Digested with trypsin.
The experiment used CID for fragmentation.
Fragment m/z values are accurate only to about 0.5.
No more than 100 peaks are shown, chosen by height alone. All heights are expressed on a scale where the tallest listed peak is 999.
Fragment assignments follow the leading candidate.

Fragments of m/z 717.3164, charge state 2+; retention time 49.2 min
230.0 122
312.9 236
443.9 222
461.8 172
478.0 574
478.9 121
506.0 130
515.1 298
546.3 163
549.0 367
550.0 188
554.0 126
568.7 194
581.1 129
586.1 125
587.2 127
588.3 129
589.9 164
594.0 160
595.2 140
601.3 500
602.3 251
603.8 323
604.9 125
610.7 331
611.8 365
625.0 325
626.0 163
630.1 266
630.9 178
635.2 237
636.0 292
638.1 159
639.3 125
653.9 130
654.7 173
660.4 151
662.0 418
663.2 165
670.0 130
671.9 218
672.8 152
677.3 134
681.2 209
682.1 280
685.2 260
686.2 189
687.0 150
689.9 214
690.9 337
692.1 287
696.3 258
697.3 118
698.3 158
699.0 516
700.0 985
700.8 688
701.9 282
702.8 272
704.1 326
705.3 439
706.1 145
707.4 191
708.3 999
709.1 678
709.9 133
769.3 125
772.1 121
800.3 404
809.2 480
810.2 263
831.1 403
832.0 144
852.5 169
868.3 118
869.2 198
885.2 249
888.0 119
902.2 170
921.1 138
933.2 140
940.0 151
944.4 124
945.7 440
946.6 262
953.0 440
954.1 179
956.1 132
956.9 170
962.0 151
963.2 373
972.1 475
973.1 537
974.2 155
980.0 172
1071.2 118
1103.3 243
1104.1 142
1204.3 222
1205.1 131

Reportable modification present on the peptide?
Modifications to report: none.

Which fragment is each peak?
478.0 y4, 549.0 y5, 662.0 y6, 809.2 y7, 972.1 y8, 1103.3 y9, 1204.3 y10, 230.0 b2, 461.8 b4, 625.0 b5, 772.1 b6, 885.2 b7, 956.1 b8, 1071.2 b9, 312.9 b3-H2O, 443.9 b4-H2O, 708.3 p-H2O 2+, 478.9 y4 isotope, 626.0 b5 isotope, 810.2 y7 isotope, 1205.1 y10 isotope

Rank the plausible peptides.
NDTMYFIADSEK (confidence 99%)

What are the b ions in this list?
b2, b4, b5, b6, b7, b8 and b9.